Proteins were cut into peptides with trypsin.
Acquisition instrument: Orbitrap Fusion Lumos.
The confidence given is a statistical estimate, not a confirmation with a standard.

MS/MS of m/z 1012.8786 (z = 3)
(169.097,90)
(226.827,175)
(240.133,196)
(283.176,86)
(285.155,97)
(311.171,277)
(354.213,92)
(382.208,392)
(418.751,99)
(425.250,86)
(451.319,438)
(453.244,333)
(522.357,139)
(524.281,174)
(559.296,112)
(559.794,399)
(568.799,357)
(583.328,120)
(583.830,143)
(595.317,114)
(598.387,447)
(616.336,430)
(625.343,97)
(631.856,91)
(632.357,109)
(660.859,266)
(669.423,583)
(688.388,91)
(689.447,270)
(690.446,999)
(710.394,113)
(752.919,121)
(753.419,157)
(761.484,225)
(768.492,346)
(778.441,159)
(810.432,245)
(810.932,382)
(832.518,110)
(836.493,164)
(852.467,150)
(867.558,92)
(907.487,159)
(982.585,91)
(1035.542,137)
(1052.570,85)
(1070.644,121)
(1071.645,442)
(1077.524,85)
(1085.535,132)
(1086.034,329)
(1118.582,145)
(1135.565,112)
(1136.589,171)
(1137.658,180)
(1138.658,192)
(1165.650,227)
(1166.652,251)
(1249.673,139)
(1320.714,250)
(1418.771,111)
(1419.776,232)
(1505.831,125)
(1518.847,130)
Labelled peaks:
* 451.32 = y1
* 598.39 = y2
* 669.42 = y3
* 768.49 = y4
* 867.56 = y5
* 982.59 = y6
* 836.49 = b4
* 418.75 = b4^2
* 1052.57 = b6
* 1165.65 = b7
* 583.33 = b7^2
* 631.86 = b8^2
* 752.92 = b10^2
* 810.43 = b11^2
* 1085.54 = b16^2
* 1035.54 = b6-NH3
* 1137.66 = a7
* 583.83 = b7^2 M+1
* 632.36 = b8^2 M+1
* 753.42 = b10^2 M+1
* 810.93 = b11^2 M+1
* 1086.03 = b16^2 M+1
* 1138.66 = a7 M+1
* 1166.65 = b7 M+1
ID: (tmtpro)-RFLDESLPLEN(deam)GSYQDVVAFK(tmtpro)
ID confidence: strong, 95%
Alternatives: none
Modifications: a TMTpro tag on the N-terminus, deamidation on N11 and a TMTpro tag on K21 | Formula: C126[13C]14H216N28[15N]4O42 | Bond coverage: 12 of 20 | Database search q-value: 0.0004